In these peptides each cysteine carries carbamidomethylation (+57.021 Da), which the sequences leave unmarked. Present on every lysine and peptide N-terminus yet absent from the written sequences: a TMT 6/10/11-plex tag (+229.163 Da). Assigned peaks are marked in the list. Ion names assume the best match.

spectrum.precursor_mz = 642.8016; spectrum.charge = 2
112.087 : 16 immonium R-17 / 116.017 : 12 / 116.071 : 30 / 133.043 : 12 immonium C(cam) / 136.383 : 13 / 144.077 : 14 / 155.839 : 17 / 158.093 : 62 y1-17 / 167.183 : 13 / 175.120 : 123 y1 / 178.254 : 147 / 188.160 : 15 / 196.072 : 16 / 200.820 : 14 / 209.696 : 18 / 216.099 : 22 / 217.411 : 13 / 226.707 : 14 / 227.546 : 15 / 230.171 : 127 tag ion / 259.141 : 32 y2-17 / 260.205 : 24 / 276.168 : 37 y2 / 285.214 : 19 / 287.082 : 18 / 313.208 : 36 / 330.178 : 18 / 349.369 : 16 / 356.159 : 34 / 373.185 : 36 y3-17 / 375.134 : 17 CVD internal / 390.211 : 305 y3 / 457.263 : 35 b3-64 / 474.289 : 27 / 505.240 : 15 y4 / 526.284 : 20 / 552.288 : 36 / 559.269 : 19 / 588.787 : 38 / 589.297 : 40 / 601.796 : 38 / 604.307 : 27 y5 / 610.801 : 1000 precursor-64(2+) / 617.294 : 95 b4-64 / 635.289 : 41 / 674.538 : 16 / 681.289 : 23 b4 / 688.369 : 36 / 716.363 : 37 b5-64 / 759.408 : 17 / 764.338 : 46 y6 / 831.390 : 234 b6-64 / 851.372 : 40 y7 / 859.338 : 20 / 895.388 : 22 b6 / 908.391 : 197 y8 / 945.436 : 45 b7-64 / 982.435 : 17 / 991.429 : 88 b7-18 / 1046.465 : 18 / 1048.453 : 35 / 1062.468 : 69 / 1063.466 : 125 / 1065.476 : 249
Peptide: M(+15.99)GSCVDNTR
Match confidence: firm, 99%
Close rivals: nothing close
Mods: oxidation on M1; Formula: C46[13C]4H86N15[15N]O19S2; Monoisotopic mass: 1283.5801 Da; Mass error: +6.6 ppm; Bonds covered: 8 of 8; Precursor neutral mass: 1283.589 Da; Order not fixed by the main ion series: none

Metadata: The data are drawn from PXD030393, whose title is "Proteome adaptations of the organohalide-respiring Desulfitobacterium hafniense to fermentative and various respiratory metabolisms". Taxon: Desulfitobacterium hafniense DCB-2. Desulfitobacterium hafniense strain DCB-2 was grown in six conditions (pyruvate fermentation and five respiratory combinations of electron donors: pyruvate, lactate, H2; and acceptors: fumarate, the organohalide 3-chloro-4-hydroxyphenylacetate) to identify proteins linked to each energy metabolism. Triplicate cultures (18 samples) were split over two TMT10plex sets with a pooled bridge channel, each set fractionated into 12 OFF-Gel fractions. Protease: trypsin. The instrument in this experiment was Orbitrap Fusion Lumos; ions were fragmented by HCD.